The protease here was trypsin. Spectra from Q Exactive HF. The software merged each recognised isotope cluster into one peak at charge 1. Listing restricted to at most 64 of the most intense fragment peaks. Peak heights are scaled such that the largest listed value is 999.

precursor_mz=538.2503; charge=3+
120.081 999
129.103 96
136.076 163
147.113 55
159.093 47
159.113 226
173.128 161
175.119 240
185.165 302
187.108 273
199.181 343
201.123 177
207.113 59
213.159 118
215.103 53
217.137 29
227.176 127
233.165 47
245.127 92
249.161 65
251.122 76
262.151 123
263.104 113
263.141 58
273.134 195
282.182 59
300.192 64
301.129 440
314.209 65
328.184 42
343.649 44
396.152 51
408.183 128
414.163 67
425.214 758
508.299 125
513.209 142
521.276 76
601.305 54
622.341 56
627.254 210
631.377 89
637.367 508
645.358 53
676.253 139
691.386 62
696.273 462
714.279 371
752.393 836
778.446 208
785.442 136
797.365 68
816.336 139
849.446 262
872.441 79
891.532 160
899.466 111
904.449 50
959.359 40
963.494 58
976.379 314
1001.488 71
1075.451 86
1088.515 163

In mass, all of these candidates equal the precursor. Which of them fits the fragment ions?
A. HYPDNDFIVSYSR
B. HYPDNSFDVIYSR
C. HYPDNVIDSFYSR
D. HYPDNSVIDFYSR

HYPDNSFDVIYSR, choice B. Series b and y, matched ions: 6 for A, 12 for B, 6 for C and 8 for D.

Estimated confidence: 99%
Annotated peaks: F immonium 120.081, y6 752.393, y3 425.214, y5 637.367, b6-H2O 696.273, b2 301.129, b6 714.279, b8 976.379, VI-CO internal 185.165, DV-CO internal 187.108, y1 175.119, b5 627.254, a2 273.134, Y immonium 136.076, b4 513.209, PDNSFD internal 676.253, y3-NH3 408.183, y2 262.151, VI internal 213.159, FD internal 263.104, y7 899.466, y2-NH3 245.127, b9 1075.451, y4-NH3 521.276, PDNS internal 414.163, DV internal 215.103, DVI internal 328.184, b8-NH3 959.359